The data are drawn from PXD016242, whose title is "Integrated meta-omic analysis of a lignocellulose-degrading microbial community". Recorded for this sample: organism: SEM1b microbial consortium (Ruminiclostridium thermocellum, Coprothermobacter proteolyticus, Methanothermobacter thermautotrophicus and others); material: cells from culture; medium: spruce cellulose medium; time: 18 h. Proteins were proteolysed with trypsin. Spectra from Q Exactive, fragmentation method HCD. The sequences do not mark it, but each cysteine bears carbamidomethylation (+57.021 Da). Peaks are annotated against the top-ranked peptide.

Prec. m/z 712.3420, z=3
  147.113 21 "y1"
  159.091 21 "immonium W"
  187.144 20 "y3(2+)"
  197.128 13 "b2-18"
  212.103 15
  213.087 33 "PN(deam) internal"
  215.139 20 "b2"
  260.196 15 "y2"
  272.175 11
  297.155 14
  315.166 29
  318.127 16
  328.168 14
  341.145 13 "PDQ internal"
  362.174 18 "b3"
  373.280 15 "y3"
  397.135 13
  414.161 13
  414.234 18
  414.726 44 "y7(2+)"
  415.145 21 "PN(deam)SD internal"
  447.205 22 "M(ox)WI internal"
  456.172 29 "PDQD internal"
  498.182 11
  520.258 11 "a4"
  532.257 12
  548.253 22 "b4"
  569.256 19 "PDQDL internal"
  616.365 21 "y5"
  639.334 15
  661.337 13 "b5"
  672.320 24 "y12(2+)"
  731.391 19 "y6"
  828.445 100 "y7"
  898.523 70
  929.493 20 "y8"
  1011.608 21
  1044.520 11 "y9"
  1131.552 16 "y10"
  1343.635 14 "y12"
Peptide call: LTM(ox)WIMPN(deam)SDTPDQDLLK [toss-up]; else LTMW(ox)IMPN(deam)SDTPDQDLLK [long shot]; else LTMWIM(ox)PN(deam)SDTPDQDLLK [long shot]